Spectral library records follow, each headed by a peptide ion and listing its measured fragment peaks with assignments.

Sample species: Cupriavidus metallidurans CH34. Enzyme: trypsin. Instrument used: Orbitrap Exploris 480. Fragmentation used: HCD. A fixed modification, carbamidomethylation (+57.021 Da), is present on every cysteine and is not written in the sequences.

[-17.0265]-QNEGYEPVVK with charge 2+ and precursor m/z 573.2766
136.076 100.0 "imm. Y"
442.302 66.2 "y4"
147.113 43.2 "y1"
246.181 39.5 "y2"
223.107 39.4
553.334 32.0 "y5-H2O"
226.082 31.6 "b2"
129.102 28.9 "y1-H2O"
197.128 26.8 "int(PV)"
395.119 26.0 "b4-NH3"
412.146 26.0 "b4"
130.086 23.9 "y1-NH3"
571.347 23.6 "y5"
791.428 20.7 "y7"
730.376 19.3
587.313 18.4
169.133 17.2 "int(PV-CO)"
338.098 16.7 "b3-NH3"
349.114 16.3
209.056 16.1 "b2-NH3"
296.197 13.7 "int(PVV)"
175.118 11.9
734.409 11.7 "y6"
187.144 11.5
181.061 10.7
355.125 10.4 "b3"
238.082 10.2
251.102 10.0
120.080 10.0
688.357 9.9
377.108 9.4
280.165 9.3
293.112 8.9 "int(YE)"
310.103 8.9
193.097 8.8 "int(GY-CO)"
512.177 8.4
375.236 8.3
143.117 7.8
187.071 7.6 "int(EG)"
227.106 7.0
394.138 6.8 "b4-H2O"
379.235 6.6
345.102 6.6
588.306 6.3
357.148 6.2
356.142 6.1
374.242 6.0
173.128 6.0
729.377 5.9
198.087 5.9 "a2"
801.448 5.9
261.155 5.6
366.196 5.3
894.452 5.1
327.130 4.9 "a3"
221.093 4.8 "int(GY)"
173.056 4.7
228.171 4.6 "y2-H2O"
171.149 4.5
345.248 4.4 "y3"
365.694 4.3
413.154 4.2
530.190 4.0
555.358 4.0
902.460 3.9 "y8-H2O"
308.159 3.7 "int(EPV-H2O)"
139.050 3.6
145.060 3.6
350.135 3.5 "int(EGY)"
199.108 3.5
304.130 3.3
686.381 3.3
311.098 3.3
155.081 3.2
258.144 3.2
326.172 3.2 "int(EPV)"
201.124 3.2
208.072 3.2 "b2-H2O"
215.139 3.1
171.112 3.1
735.398 3.0
633.323 3.0
230.079 3.0
390.167 2.9 "int(YEP)"
442.381 2.9
169.061 2.9 "int(EG-H2O)"
299.098 2.9
503.279 2.8
173.091 2.8
547.214 2.8
461.245 2.8
645.327 2.8
365.193 2.8
570.289 2.8
425.236 2.7 "int(EPVV)"
367.125 2.7
407.227 2.7
280.130 2.6
529.204 2.6
981.452 2.5
Conf.: 99%

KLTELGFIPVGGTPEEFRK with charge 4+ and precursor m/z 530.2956
743.440 100.0
856.524 93.1
644.372 93.0
175.105 53.0
203.102 49.3
298.176 45.2
185.092 42.7
169.133 42.6
1020.509 32.2 "y9"
789.452 27.6 "b7"
805.419 26.1 "y6"
185.164 25.5
157.097 19.9
608.819 18.6 "y11++"
187.144 16.2
197.128 15.2
403.215 12.4 "y6++"
215.139 10.9
254.150 10.8 "int(PVG)"
642.387 10.7 "b6"
288.202 8.9
510.758 8.3 "y9++"
213.160 8.3
1119.577 8.1 "y10"
761.458 7.7 "a7"
401.287 7.3
226.155 7.1
316.186 7.0
406.217 6.9 "y11+++"
579.324 6.8 "y4"
498.797 6.6
560.295 6.5 "y10++"
450.284 6.4 "y3"
175.122 6.4
159.076 6.4
176.111 6.2
957.572 6.0
394.210 5.8 "y6-H2O++"
512.319 5.3
388.229 5.2
892.419 5.2
708.371 4.9 "y5"
627.345 4.7
244.093 4.6
643.381 4.5
772.439 4.3 "b7-NH3"
963.503 4.1 "y8"
501.315 3.9
343.160 3.8
412.217 3.8 "int(PVGGT)"
677.334 3.6
501.756 3.5 "y9-H2O++"
406.546 3.4
902.540 3.4 "b8"
311.172 3.4 "int(PVGG)"
958.562 3.2
548.275 3.2
357.177 3.1
271.177 2.9
217.133 2.9 "y3-NH3++"
406.888 2.8
281.161 2.8 "y4-H2O++"
551.293 2.7 "y10-H2O++"
771.432 2.7 "b7-H2O"
414.270 2.7
417.763 2.6
1121.571 2.6
472.279 2.5 "b4"
371.240 2.5
906.452 2.5 "y7"
839.506 2.4
413.226 2.3
753.420 2.3
214.118 2.3 "int(VGG)"
541.342 2.3
964.518 2.2
1538.738 2.2
615.359 2.2
625.372 2.2
711.399 2.2
1003.498 2.1 "y9-NH3"
216.097 2.1 "int(GGT)"
322.186 2.1
185.129 2.1
157.133 2.1
242.187 1.9 "b2"
204.136 1.9
159.113 1.9
384.221 1.9
186.124 1.9
600.316 1.8 "y11-NH3++"
318.179 1.7 "int(LGF)"
167.082 1.7
242.148 1.7
688.381 1.7
201.123 1.7
659.314 1.7 "int(PEEFR)"
601.311 1.7
183.148 1.7
243.134 1.6
Conf.: 99%